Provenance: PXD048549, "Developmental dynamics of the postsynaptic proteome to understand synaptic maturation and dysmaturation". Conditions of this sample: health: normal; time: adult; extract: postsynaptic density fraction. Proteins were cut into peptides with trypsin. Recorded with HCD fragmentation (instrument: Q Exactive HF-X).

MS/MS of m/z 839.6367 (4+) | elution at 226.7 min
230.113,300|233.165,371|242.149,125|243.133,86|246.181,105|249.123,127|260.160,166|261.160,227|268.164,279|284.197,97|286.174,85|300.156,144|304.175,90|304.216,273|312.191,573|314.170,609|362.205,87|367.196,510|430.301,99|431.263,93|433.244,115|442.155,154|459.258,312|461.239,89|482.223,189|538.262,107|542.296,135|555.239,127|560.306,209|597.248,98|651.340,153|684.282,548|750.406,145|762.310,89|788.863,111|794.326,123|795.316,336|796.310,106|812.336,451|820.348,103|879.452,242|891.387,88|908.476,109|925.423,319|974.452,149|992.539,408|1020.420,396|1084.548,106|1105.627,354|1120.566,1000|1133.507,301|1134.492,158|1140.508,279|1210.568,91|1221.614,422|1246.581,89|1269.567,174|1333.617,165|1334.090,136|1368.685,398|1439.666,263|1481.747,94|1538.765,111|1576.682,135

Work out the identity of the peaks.
y3 +YGK 367.20
y4 +D 482.22
y5 +D 597.25
y6 +S 684.28
y7 +Q 812.34
y8 +I 925.42
y10 +SQ 1140.51
y11 +E 1269.57
y13 +GL 1439.67
y14++ +H 788.86
y23++ 1333.62
b3 +AEL 314.17
b4 +F 461.24
b27++ 1576.68
y7-H2O 794.33
y7-NH3 795.32
a3 286.17
a4 433.24
int. ADL 300.16
int. LFT 362.21

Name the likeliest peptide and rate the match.
AELFTQSC[Carboxymethyl]ADLDKWLHGLESQIQSDDYGK - fairly confident